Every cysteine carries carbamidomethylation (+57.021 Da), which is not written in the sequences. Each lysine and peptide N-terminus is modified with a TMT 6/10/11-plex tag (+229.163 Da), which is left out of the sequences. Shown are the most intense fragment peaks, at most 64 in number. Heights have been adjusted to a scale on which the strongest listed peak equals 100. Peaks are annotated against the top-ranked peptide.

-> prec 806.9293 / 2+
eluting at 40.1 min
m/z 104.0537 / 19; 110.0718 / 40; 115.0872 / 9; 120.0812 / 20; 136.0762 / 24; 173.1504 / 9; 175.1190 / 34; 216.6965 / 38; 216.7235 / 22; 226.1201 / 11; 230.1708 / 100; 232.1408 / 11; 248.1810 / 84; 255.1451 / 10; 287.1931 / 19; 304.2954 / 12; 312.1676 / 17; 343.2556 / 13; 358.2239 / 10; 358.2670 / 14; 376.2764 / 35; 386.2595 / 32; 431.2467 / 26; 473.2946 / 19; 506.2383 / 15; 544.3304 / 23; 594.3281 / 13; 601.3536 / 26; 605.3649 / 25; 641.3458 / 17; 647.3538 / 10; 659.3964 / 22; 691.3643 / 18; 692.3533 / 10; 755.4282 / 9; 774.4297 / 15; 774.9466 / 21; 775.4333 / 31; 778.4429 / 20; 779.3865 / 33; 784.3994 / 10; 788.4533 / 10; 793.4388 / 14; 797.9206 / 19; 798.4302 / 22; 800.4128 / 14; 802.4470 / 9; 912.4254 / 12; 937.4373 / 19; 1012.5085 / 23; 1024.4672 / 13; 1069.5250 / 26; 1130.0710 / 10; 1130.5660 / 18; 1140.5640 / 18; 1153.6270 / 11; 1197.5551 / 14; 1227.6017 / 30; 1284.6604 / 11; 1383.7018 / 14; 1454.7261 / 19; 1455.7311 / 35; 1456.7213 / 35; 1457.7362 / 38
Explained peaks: 230.1708 is whole tag, 175.1190 is y1, 386.2595 is b2, 1227.6017 is y13, 601.3536 is b5, 1069.5250 is y11, 1012.5085 is y10, 544.3304 is b4, 798.4302 is p-NH3^2+, 287.1931 is b1, 473.2946 is b3, 797.9206 is p-H2O^2+, 104.0537 is imm(M), 1140.5640 is y12, 312.1676 is y3-NH3, 358.2670 is a2, 226.1201 is int. AGP, 1284.6604 is b12, 1153.6270 is b11, 255.1451 is y2-NH3, 755.4282 is b7
Proposed peptide: GVSAGPGPMGLMGPR
Confidence: high
Mods: only the fixed ones
Calculated monoisotopic mass: 1611.8428 Da
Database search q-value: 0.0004
From protein: Collagen alpha-2(I) chain (Col1a2, P02466)
Position in protein: 91-105
Taxon: Rattus norvegicus
Observed mass: 1611.844 Da
Order taken from the database: P6-G7, P8-L11, G13-P14

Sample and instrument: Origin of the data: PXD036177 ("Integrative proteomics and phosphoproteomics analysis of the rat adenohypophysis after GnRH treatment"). The sample material stems from Rattus norvegicus. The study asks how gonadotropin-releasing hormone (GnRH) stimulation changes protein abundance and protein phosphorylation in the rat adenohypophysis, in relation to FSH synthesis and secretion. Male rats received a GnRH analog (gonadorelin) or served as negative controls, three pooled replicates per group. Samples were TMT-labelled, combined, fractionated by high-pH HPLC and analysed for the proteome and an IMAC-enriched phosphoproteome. Experimental condition: material: adenohypophysis; multiplexed conditions: negative control and GnRH (gonadorelin) treated. Peptides were generated by digestion with trypsin. Note that the data were acquired on Q Exactive HF with HCD fragmentation.